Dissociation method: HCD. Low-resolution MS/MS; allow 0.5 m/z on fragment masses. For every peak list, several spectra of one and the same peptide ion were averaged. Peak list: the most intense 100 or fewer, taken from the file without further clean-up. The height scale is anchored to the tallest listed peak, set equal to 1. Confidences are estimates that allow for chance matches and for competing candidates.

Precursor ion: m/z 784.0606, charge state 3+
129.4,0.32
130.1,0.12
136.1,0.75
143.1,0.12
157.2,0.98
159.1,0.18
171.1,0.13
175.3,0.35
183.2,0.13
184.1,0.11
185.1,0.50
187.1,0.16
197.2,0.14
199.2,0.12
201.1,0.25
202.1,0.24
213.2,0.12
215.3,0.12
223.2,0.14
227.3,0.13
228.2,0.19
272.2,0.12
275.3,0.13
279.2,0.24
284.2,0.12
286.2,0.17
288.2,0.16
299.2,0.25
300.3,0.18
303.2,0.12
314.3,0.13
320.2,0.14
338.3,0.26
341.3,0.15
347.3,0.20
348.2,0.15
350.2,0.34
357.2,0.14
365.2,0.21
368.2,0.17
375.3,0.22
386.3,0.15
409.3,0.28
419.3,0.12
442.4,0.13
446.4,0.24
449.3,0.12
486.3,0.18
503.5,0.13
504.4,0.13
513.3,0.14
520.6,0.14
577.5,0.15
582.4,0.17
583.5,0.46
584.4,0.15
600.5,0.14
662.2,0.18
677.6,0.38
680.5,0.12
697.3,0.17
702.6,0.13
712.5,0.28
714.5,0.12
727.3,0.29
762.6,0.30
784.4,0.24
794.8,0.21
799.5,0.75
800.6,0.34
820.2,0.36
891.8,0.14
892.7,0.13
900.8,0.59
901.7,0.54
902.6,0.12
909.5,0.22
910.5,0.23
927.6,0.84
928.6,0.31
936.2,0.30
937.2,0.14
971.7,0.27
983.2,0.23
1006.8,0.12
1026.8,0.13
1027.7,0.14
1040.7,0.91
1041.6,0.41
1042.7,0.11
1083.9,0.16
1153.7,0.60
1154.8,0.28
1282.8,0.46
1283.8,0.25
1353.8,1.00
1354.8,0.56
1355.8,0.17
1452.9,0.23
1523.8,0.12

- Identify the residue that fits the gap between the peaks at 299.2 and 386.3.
  The spacing of 87.1 matches serine (S), whose residue mass is 87.0.

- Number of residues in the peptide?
  Number of residues: 21.

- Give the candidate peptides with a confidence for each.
  ALNSYYDAVAELLQSEHASLR
Posterior probability: 99%
Other possibilities: none

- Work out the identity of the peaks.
  136.1  imm(Y)
157.2  y1-H2O or a2
175.3  y1
185.1  b2
288.2  y2
299.2  b3
375.3  y3
386.3  b4
446.4  y4
577.5  y10++
583.5  y5
584.4  y5 13C
677.6  y12++
727.3  y13++
762.6  y14++
799.5  y7
800.6  y7 13C
820.2  y15++ or b15++
909.5  y8-H2O
910.5  y8-NH3
927.6  y8
928.6  y8 13C
983.2  y17++
1026.8  y18++
1040.7  y9
1041.6  y9 13C
1083.9  y19++
1153.7  y10
1154.8  y10 13C
1282.8  y11
1283.8  y11 13C
1353.8  y12
1354.8  y12 13C
1452.9  y13
1523.8  y14

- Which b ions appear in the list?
  b2, b3 and b4.